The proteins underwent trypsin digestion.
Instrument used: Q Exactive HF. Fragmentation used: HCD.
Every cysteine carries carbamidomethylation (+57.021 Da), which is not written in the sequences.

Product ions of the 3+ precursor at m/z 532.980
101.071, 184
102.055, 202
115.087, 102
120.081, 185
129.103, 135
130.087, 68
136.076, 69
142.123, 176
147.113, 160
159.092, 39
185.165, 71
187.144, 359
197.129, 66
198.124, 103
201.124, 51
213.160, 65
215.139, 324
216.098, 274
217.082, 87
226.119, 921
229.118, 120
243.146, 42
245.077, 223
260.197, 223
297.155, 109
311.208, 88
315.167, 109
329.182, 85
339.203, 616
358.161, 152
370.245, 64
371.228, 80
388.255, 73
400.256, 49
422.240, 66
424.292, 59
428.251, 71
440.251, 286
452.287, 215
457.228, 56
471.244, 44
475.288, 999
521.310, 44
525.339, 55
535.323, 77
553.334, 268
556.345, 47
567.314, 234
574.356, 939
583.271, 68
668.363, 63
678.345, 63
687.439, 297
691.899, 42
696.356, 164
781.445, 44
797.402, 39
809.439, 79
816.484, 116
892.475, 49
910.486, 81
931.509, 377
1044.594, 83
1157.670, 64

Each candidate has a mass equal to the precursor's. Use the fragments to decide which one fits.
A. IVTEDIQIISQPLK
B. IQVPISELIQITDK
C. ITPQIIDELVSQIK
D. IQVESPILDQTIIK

The answer is C. Number of matched b and y ions: 3 for A, 1 for B, 16 for C and 3 for D.

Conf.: 0.99
Annotation:
m/z 147.113: y_1
m/z 260.197: y_2
m/z 388.255: y_3
m/z 475.288: y_4
m/z 574.356: y_5
m/z 687.439: y_6
m/z 816.484: y_7
m/z 931.509: y_8
m/z 1044.594: y_9
m/z 1157.670: y_10
m/z 691.899: y_12 2+
m/z 215.139: b_2
m/z 440.251: b_4
m/z 553.334: b_5
m/z 781.445: b_7
m/z 910.486: b_8
m/z 129.103: y_1-H2O
m/z 130.087: y_1-NH3
m/z 370.245: y_3-H2O
m/z 371.228: y_3-NH3
m/z 556.345: y_5-H2O
m/z 197.129: b_2-H2O
m/z 422.240: b_4-H2O
m/z 535.323: b_5-H2O
m/z 892.475: b_8-H2O
m/z 187.144: a_2
m/z 525.339: a_5
m/z 185.165: internal LV-CO
m/z 198.124: internal PQ-CO
m/z 201.124: internal ID-CO
m/z 213.160: internal LV
m/z 216.098: internal SQ
m/z 217.082: internal DE-CO
m/z 226.119: internal PQ
m/z 229.118: internal ID
m/z 245.077: internal DE
m/z 297.155: internal VSQ-H2O
m/z 315.167: internal VSQ
m/z 329.182: internal SQI
m/z 339.203: internal PQI
m/z 358.161: internal IDE
m/z 428.251: internal LVSQ
m/z 452.287: internal PQII
m/z 457.228: internal DELV
m/z 471.244: internal IIDE
m/z 567.314: internal PQIID
m/z 696.356: internal PQIIDE
m/z 101.071: immonium Q
m/z 102.055: immonium E